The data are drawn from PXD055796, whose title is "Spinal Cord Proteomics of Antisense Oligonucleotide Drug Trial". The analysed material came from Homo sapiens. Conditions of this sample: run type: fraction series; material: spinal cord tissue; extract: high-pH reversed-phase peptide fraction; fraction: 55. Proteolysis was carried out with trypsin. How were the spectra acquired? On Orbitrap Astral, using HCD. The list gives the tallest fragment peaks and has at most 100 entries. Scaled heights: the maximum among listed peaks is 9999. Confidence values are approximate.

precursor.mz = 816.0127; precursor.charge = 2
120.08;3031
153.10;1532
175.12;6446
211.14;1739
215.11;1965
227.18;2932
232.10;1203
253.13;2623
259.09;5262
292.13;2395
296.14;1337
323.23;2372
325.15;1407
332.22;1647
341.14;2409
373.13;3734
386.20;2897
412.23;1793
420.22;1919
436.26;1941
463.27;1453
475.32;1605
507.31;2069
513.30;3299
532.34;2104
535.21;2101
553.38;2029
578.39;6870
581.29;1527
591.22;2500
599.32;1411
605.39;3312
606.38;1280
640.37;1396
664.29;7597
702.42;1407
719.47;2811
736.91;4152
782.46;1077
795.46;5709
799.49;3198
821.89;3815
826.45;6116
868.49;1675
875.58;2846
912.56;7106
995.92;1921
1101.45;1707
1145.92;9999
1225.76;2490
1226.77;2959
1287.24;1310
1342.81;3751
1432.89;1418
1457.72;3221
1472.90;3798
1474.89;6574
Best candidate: [TMTpro]-TTVILPLAPFVR
Certainty: 0.99
Mods: a TMTpro tag on the N-terminus
Formula: C72[13C]7H132N16[15N]2O18
Error: -2.1 ppm
Matched intensity: 24%
Bond coverage: 7 of 11
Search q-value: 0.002
Protein: Neural cell adhesion molecule L1-like protein (CHL1, O00533)
Location: 670-681
Taxon: Homo sapiens
Observed mass: 1630.011 Da
Order not shown by the fragments: L7-V11
Peak assignments: 120.08: immonium F | 175.12: y1 | 507.31: b2 | 578.39: a3 | 606.38: b3 | 702.42: y6 | 719.47: b4 | 782.46: y7-NH3 | 799.49: y7 | 912.56: y8 | 1225.76: y11 | 1226.77: y11 isotope